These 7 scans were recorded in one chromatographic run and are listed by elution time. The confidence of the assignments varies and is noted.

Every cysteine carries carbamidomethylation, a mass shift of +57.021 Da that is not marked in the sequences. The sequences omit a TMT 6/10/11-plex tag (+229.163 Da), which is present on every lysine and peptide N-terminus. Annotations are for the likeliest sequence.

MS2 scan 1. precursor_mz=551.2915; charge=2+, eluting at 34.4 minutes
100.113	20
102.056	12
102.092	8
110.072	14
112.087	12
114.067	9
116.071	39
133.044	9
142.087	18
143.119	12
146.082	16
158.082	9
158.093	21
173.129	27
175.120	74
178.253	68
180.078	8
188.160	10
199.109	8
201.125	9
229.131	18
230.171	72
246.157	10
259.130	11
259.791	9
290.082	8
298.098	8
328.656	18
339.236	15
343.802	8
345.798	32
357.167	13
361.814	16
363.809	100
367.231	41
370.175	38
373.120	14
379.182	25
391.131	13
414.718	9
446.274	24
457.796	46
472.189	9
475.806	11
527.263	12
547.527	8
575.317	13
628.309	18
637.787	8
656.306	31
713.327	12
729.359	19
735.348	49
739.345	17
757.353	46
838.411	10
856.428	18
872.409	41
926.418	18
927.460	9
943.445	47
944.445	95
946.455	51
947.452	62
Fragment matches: y1 +R at 175.120, y2 +A at 246.157, y4 +TV at 446.274, y5 +E at 575.317, y6 +C at 735.348, b1 +H at 367.231, b2 +C at 527.263, b3 +E at 656.306, b4 +T at 757.353, b4++ at 379.182, b5 +V at 856.428, b6 +A at 927.460, y1-NH3 at 158.093, y2-NH3 at 229.131, b4-H2O at 739.345, b4-H2O++ at 370.175, b5-H2O at 838.411, a1 at 339.236, a3 at 628.309, a4 at 729.359, int. CET-H2O at 373.120, int. CET at 391.131, imm E at 102.056, imm H at 110.072, imm R-NH3 at 112.087, imm C(cam) at 133.044, tag ion at 230.171
Assignment: HCETVAR, 0.99
Mass error: +7.7 ppm
Bond coverage: 6 of 6

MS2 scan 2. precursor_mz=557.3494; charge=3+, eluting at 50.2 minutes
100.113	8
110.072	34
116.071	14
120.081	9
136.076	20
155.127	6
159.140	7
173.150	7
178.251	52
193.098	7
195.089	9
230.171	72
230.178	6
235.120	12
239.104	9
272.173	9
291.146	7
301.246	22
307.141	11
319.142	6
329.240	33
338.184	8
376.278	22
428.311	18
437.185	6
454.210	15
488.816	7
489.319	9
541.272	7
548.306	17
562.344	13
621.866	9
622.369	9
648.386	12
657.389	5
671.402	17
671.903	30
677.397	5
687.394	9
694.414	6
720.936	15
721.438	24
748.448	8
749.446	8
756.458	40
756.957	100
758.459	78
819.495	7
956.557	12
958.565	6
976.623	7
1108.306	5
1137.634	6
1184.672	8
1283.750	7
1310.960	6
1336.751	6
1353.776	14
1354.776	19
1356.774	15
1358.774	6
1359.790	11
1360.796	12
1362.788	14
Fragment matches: y1 +K at 376.278, y3 +GE at 562.344, y5 +GK at 976.623, y5++ at 488.816, y7++ +EH at 621.866, y8++ +V at 671.402, b1 +V at 329.240, b2 +V at 428.311, b4 +EH at 694.414, a1 at 301.246, imm H at 110.072, tag ion at 230.171, y7++ iso1 at 622.369
Assignment: VVEHGKGEK, 0.99
Mass error: +7.9 ppm
Bond coverage: 5 of 8

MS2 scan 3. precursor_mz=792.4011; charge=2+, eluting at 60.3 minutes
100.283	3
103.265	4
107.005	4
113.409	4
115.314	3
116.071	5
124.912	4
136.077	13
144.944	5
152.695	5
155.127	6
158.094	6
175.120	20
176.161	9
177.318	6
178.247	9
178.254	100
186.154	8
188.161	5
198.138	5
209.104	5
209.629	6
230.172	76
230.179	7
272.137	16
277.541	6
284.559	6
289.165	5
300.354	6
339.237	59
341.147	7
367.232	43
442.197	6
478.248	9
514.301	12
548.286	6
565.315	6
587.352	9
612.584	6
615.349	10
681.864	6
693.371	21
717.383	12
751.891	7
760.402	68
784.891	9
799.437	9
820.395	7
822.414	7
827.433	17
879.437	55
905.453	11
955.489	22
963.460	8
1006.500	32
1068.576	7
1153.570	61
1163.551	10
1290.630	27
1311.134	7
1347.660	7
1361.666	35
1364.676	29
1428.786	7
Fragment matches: y1 +R at 175.120, y2 +N at 289.165, y4 +IY at 565.315, y5 +Q at 693.371, y6 +E at 822.414, b1 +H at 367.232, b2 +F at 514.301, b3 +T at 615.349, y1-NH3 at 158.094, y2-NH3 at 272.137, y4-NH3 at 548.286, y7-CH4SO at 905.453, y8-CH4SO at 1006.500, y9-CH4SO at 1153.570, b5-CH4SO at 827.433, b6-CH4SO at 955.489, b7-CH4SO at 1068.576, a1 at 339.237, a3 at 587.352, precursor-CH4SO++ at 760.402, imm Y at 136.077, tag ion at 230.172
Assignment: HFTM(+15.99)EQIYNR, 0.99
Mass error: +7.0 ppm
Bond coverage: 8 of 9

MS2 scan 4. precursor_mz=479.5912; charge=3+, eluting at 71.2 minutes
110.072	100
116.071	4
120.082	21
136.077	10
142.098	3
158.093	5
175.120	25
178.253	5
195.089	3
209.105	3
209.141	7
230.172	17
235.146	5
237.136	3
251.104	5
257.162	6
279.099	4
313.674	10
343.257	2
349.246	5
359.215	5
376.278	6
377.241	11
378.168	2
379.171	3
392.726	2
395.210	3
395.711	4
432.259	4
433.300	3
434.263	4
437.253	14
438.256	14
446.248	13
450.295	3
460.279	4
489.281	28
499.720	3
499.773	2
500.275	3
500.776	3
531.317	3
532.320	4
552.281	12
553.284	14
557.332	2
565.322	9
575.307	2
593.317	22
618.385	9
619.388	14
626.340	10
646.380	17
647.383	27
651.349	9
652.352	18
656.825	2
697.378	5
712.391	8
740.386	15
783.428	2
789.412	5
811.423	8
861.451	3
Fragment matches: y1 +R at 175.120, y4 +SGI at 432.259, y5 +G at 489.281, y6 +H at 626.340, y6++ at 313.674, y7 +A at 697.378, b1 +E at 359.215, b2 +S at 446.248, b3 +F at 593.317, b4 +F at 740.386, b5 +A at 811.423, y1-NH3 at 158.093, b3-H2O at 575.307, a3 at 565.322, a4 at 712.391, a5 at 783.428, int. HG at 195.089, int. AH at 209.105, imm H at 110.072, imm F at 120.082, tag ion at 230.172
Assignment: ESFFAHGSGIR, 0.99
Mass error: +7.4 ppm
Bond coverage: 8 of 10
Likely co-fragmented peptide: FTPAHVDYVR (3+), giving y3 at 437.253, y4 at 552.281, b4 at 646.380, y5 at 651.349

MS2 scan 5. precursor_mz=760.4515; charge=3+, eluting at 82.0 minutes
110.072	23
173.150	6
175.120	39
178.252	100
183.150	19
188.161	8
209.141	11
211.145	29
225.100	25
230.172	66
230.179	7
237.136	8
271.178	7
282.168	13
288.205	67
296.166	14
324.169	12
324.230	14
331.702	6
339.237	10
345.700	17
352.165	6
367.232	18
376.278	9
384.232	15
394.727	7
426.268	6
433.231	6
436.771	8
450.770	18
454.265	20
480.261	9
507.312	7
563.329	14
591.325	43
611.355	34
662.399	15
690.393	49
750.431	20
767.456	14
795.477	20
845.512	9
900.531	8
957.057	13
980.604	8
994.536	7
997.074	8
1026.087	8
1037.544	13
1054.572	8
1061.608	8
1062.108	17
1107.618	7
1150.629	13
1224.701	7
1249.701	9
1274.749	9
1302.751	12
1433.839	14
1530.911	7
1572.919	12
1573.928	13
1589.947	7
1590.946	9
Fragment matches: y1 +R at 175.120, y2 +L at 288.205, y5 +PPE at 611.355, y6 +R at 767.456, y6++ at 384.232, y9 +TAD at 1054.572, y14 at 1589.947, y14++ at 795.477, y17++ +SHV at 957.057, b1 +H at 367.232, b2 +S at 454.265, b3 +H at 591.325, b3++ at 296.166, b4 +V at 690.393, b4++ at 345.700, b6 +PL at 900.531, b6++ at 450.770, b7++ +I at 507.312, y2-NH3 at 271.178, y6-NH3 at 750.431, y7-NH3++ at 433.231, y9-NH3 at 1037.544, y10-NH3 at 1150.629, y11-NH3 at 1249.701, y14-NH3 at 1572.919, a1 at 339.237, a2 at 426.268, a3 at 563.329, a4 at 662.399, int. PL-CO at 183.150, int. HV-CO at 209.141, int. PL at 211.145, int. SH at 225.100, int. HV at 237.136, int. SHV at 324.169, int. PLI at 324.230, int. RPPE at 480.261, imm H at 110.072, tag ion at 230.172, y14-NH3 iso1 at 1573.928, y14 iso1 at 1590.946
Assignment: HSHVPLIVLTADRPPELR, 0.99
Mass error: +9.4 ppm
Bond coverage: 11 of 17

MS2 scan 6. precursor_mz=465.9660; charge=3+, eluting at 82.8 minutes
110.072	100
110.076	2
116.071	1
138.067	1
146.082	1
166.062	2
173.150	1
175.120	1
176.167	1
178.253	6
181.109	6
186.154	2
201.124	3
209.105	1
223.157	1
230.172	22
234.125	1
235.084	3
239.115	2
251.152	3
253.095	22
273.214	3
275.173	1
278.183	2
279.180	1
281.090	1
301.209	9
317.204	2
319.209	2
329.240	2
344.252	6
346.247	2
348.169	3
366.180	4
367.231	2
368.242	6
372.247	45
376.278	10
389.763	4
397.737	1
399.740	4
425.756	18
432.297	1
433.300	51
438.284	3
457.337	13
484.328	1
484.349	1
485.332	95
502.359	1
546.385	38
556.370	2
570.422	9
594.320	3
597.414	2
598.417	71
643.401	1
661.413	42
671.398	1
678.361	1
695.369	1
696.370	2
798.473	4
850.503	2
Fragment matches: y1 +K at 376.278, y2 +G at 433.300, y3 +I at 546.385, y4 +D at 661.413, y5 +H at 798.473, y5++ at 399.740, b1 +A at 301.209, b2 +A at 372.247, b3 +L at 485.332, b4 +L at 598.417, b5++ +H at 368.242, b6 +D at 850.503, b6++ at 425.756, y4-H2O at 643.401, a1 at 273.214, a2 at 344.252, a3 at 457.337, a4 at 570.422, int. LH-CO at 223.157, int. LH at 251.152, int. HD at 253.095, int. LHD at 366.180, imm H at 110.072, tag ion at 230.172
Assignment: AALLHDIGK, 0.80; else AALLHDLGK, 0.20
These differ only by I and L, which have the same mass.

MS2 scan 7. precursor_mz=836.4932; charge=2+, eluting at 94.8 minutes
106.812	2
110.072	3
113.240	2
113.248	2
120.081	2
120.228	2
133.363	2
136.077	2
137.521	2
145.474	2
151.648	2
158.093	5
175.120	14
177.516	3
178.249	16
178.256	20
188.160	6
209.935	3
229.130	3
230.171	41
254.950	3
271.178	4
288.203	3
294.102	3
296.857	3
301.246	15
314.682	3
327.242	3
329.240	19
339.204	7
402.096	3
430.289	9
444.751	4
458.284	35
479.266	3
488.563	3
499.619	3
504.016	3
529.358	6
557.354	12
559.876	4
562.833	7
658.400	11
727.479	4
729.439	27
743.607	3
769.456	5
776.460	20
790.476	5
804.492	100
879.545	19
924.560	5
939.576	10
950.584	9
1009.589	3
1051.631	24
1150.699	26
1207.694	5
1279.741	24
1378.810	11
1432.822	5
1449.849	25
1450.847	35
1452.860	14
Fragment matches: y1 +R at 175.120, y2 +L at 288.203, b1 +V at 329.240, b2 +E at 458.284, b3 +V at 557.354, b4 +T at 658.400, b5 +A at 729.439, b7 +PL at 939.576, y1-NH3 at 158.093, y2-NH3 at 271.178, y8-CH4SO at 879.545, y9-CH4SO at 950.584, y10-CH4SO at 1051.631, y11-CH4SO at 1150.699, y12-CH4SO at 1279.741, b10-CH4SO at 1207.694, a1 at 301.246, a2 at 430.289, a3 at 529.358, precursor-CH4SO++ at 804.492, int. PLQ at 339.204, tag ion at 230.171
Assignment: VEVTAPLQGM(+15.99)ILR, 0.99
Mass error: +7.5 ppm
Bond coverage: 8 of 12

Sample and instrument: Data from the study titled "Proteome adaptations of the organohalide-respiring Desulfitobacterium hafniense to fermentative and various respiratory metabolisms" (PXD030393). Source organism: Desulfitobacterium hafniense DCB-2. The sample: strain: DCB-2; material: cells; extract: OFF-Gel peptide fraction; fraction: 09. Protease: trypsin. The measurements used Orbitrap Fusion Lumos as the mass spectrometer and HCD for fragmentation.